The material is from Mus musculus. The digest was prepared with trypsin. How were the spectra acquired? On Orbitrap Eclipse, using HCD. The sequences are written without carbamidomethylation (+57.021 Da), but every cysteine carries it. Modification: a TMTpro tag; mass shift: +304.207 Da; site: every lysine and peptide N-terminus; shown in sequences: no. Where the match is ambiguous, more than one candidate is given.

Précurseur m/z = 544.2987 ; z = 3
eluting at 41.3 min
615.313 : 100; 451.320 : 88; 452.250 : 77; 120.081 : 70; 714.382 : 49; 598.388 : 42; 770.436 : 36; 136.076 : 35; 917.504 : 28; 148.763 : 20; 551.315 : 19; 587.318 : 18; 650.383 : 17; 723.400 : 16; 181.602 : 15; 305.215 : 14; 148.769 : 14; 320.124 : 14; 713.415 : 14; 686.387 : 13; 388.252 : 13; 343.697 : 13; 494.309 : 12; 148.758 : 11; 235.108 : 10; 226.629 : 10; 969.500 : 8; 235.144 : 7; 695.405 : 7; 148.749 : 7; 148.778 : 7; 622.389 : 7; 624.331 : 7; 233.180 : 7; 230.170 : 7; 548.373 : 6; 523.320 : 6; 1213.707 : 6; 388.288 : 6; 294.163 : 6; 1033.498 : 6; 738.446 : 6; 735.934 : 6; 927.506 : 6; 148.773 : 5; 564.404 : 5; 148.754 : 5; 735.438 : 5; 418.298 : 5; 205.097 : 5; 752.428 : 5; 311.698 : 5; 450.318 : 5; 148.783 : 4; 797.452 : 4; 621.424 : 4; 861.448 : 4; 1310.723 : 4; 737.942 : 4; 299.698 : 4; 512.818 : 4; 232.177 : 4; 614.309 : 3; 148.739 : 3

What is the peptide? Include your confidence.
M[Oxidation]YVFGDFK, probability 99%

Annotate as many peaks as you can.
immonium F 120.081
immonium Y 136.076
int. FG 205.097
y2^2 299.698
cleaved tag 305.215
int. FGD 320.124
y1 451.320
b1 452.250
b2-CH4SO 551.315
a2 587.318
y2 598.388
b2 615.313
b3-CH4SO 650.383
a3 686.387
y3-H2O 695.405
y3 713.415
b3 714.382
y4-H2O 752.428
y4 770.436
b4-CH4SO 797.452
b4 861.448
y5 917.504
b6-CH4SO 969.500
b6 1033.498

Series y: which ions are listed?
y1, y2, y3, y4 and y5.

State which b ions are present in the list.
b1, b2, b3, b4 and b6.

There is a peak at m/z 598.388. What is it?
The peak at m/z 598.388 is y2: the last 2 residues (FK), charge 1+.